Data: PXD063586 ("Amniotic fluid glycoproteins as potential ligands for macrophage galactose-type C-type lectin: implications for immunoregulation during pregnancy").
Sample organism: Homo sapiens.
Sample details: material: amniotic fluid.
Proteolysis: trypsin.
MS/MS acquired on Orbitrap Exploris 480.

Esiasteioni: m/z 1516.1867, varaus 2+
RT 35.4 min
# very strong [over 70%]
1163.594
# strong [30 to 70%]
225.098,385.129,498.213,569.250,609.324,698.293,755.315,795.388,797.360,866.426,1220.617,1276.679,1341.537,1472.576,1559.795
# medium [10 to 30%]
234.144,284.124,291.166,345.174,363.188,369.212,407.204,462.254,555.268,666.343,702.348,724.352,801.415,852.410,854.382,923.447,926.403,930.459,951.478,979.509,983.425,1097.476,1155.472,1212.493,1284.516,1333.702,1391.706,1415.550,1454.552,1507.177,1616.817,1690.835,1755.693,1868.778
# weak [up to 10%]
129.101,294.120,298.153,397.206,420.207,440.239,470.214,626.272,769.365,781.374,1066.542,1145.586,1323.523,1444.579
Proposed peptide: SHC(cam)IAEVE(cam)NDEMPADLPSLAADFVESK - unlikely; else SHC(cam)IAE(cam)VENDEMPADLPSLAADFVESK - unlikely; else SHC(cam)IAEVENDE(cam)MPADLPSLAADFVESK - unlikely; else SHC(cam)IAEVEND(cam)EMPADLPSLAADFVESK - unlikely
Neutral mass: 3030.359 Da
Fragment ions (first sequence):
129.101  y1-18
225.098  b2
234.144  y2
284.124  int(PAD)
345.174  y3-18
363.188  y3
369.212  int(PSLA)
385.129  b3
397.206  int(PADL)
462.254  y4
498.213  b4
569.250  b5
609.324  y5
698.293  b6
724.352  y6
769.365  a7
795.388  y7
797.360  b7
866.426  y8
979.509  y9
983.425  b8
1066.542  y10
1097.476  b9
1145.586  y11-18
1163.594  y11
1212.493  b10
1276.679  y12
1323.523  b11-18
1341.537  b11
1391.706  y13
1444.579  a12
1472.576  b12
1507.177  prec-18^2+
1559.795  y15
1690.835  y16
1755.693  b15
1868.778  b16